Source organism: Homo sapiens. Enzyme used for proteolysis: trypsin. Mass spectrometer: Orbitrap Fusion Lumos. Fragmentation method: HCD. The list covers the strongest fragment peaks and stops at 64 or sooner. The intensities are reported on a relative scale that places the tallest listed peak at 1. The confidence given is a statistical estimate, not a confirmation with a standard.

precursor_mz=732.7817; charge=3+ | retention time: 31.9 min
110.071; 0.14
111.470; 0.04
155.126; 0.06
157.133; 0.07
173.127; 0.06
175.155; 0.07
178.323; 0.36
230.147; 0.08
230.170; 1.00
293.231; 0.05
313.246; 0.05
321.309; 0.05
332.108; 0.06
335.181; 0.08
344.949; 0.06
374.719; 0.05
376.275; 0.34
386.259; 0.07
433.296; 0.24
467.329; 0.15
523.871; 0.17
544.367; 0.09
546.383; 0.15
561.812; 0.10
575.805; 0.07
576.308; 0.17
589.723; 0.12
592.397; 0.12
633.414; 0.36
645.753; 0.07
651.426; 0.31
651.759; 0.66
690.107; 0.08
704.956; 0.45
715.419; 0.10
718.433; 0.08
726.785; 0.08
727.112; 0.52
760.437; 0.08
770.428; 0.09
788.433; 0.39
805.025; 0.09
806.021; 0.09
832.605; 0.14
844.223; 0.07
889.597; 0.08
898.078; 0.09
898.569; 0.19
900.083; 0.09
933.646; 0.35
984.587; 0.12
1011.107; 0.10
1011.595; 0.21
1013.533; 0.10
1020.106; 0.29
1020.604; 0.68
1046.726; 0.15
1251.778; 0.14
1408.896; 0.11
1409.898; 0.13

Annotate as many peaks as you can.
376.275 = y1 +K(+229.16), 832.605 = y3 +VK(+229.16), 933.646 = y4 +T, 467.329 = y4 2+, 1046.726 = y5 +L, 523.871 = y5 2+, 592.397 = y6 2+ +H, 1408.896 = y9 +PGA, 704.956 = y9 2+, 651.426 = y12 3+ +SVK(+229.16), 332.108 = b3 +EDS, 788.433 = b5 +VK(+229.16), 1013.533 = b8 +PGA, 575.805 = b9 2+ +H, 770.428 = b5-H2O, 760.437 = a5, 726.785 = parent-H2O 3+, 727.112 = parent-NH3 3+, 544.367 = internal SVK(+229.16), 110.071 = imm H, 230.170 = intact tag, 651.759 = y12 3+ isotope, 1409.898 = y9 isotope

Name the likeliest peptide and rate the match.
EDSVK(+229.16)PGAHLTVK(+229.16)K(+229.16)
Estimated confidence: 0.99